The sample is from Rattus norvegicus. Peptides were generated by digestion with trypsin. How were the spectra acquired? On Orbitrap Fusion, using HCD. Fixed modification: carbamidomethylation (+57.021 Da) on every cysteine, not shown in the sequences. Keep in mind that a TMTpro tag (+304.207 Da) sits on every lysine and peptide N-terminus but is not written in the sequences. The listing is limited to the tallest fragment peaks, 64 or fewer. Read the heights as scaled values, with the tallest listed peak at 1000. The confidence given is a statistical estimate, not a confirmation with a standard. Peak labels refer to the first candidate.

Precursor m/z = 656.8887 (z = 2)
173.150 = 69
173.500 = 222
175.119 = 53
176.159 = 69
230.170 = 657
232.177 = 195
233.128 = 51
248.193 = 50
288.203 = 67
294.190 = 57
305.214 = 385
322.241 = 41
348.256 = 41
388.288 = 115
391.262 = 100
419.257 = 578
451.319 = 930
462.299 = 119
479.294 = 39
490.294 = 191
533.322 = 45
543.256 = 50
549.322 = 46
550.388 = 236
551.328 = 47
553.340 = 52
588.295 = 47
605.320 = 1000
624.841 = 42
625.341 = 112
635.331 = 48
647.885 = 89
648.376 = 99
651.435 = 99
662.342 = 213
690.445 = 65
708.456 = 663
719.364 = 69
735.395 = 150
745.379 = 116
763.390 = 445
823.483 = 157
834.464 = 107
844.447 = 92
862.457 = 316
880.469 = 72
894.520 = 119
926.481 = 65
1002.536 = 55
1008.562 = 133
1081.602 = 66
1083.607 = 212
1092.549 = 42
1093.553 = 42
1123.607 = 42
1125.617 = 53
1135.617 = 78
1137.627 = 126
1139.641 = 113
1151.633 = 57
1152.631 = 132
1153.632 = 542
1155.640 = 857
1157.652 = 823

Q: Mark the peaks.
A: 451.32: y(1), 550.39: y(2), 651.44: y(3), 708.46: y(4), 823.48: y(5), 894.52: y(6), 419.26: b(1), 490.29: b(2), 605.32: b(3), 662.34: b(4), 763.39: b(5), 862.46: b(6), 690.45: y(4)-H2O, 588.30: b(3)-NH3, 745.38: b(5)-H2O, 844.45: b(6)-H2O, 391.26: a(1), 462.30: a(2), 735.40: a(5), 834.46: a(6), 647.89: prec-H2O 2+, 648.38: prec-NH3 2+, 305.21: whole tag

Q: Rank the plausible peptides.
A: NADGTVK, confident, 99%